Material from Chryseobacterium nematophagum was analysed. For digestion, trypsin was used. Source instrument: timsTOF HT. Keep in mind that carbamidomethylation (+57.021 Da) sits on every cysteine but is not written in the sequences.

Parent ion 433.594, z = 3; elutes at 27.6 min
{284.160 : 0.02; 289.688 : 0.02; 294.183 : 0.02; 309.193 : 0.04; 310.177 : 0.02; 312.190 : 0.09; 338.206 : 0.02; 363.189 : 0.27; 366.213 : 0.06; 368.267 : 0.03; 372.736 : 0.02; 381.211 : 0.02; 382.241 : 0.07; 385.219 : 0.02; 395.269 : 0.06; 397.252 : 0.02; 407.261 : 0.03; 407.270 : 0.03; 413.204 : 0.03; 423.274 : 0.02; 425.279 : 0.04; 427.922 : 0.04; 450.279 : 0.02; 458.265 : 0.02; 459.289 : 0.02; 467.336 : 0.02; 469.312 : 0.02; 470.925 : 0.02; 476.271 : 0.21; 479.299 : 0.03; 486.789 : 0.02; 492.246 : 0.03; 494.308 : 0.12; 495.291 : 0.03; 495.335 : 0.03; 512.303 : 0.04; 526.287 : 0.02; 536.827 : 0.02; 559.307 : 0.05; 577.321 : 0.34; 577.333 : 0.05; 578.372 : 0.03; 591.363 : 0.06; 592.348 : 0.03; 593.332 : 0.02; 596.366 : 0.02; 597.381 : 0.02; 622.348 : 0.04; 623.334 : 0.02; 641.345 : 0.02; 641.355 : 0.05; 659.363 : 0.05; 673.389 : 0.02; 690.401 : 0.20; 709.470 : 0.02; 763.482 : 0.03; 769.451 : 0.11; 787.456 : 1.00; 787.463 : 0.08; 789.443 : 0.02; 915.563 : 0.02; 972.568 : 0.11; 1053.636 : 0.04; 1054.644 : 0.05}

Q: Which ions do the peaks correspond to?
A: 294.183 = internal-PLT-H2O; 309.193 = b3-H2O; 310.177 = b3-NH3; 312.190 = internal-PLT; 363.189 = y3; 366.213 = b4-H2O; 385.219 = y7-H2O++; 425.279 = internal-PLTL; 427.922 = prec-NH3+++; 458.265 = y4-H2O; 476.271 = y4; 486.789 = y9++; 494.308 = b5-H2O; 495.291 = b5-NH3; 559.307 = y5-H2O; 577.321 = y5; 591.363 = b6-H2O; 592.348 = b6-NH3; 673.389 = y6-NH3; 690.401 = y6; 769.451 = y7-H2O; 787.456 = y7; 915.563 = y8; 972.568 = y9; 1053.636 = y10-H2O; 1054.644 = y10-H2O iso1

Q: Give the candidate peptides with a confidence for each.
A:
  QVVGKPLTLSEK (secure)

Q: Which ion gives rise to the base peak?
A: m/z 787.456 is y7: the last 7 residues (PLTLSEK), charge 1+.

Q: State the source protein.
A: Aconitate hydratase A (D1632_00970, A0A3M7LEP3), residues 24 to 35.

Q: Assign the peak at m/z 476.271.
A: Ion: y4. m/z: 476.271. Corresponds to the last 4 residues (LSEK), charge 1+.

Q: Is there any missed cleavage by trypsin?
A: It has none.